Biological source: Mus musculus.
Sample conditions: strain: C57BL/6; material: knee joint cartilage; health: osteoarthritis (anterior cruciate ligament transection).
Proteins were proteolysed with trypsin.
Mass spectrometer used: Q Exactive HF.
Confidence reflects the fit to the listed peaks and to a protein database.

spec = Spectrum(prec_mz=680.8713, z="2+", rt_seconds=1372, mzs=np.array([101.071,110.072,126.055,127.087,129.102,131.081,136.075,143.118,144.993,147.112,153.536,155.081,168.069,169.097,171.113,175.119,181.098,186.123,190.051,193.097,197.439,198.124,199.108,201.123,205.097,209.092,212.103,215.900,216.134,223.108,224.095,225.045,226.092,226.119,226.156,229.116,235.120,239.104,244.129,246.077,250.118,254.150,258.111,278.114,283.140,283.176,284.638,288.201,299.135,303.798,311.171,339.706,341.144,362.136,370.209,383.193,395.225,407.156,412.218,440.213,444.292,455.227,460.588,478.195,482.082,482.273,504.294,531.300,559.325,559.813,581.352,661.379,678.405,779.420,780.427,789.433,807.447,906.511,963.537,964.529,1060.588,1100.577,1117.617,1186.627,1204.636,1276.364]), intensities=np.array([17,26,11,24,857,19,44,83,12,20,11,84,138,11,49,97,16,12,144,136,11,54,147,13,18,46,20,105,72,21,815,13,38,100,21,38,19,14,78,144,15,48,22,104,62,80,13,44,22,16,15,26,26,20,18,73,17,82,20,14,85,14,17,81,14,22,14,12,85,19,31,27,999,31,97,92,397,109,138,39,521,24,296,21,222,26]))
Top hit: [Carbamidomethyl]-VSGPGVEPHGVLR
Probability correct: 85%
PTMs: carbamidomethylation on the N-terminus
Theoretical neutral mass: 1359.7259 Da
Error: +1.6 ppm
Share of listed intensity explained: 61%
Source protein: Filamin-C (Flnc, Q8VHX6)
Residues whose order the peaks leave open: G10-V11
Assignments:
110.072 H immonium
127.087 GP-CO internal
129.102 a1
155.081 GP internal
175.119 y1
201.123 VE-CO internal
212.103 GPG internal
216.134 a2
226.119 b2-H2O
229.116 VE internal
235.120 PH internal
244.129 b2
254.150 PGV internal
283.140 b3-H2O
288.201 y2
299.135 SGPG internal
311.171 GPGV internal
339.706 y6(2+)
383.193 PGVE internal
395.225 y7-H2O(2+)
444.292 y4
455.227 b5
482.273 y9(2+)
504.294 PHGVL internal
581.352 y5
661.379 y6-NH3
678.405 y6
789.433 y7-H2O
807.447 y7
906.511 y8
963.537 y9
1060.588 y10
1100.577 y11-NH3
1117.617 y11
1186.627 b12
1204.636 y12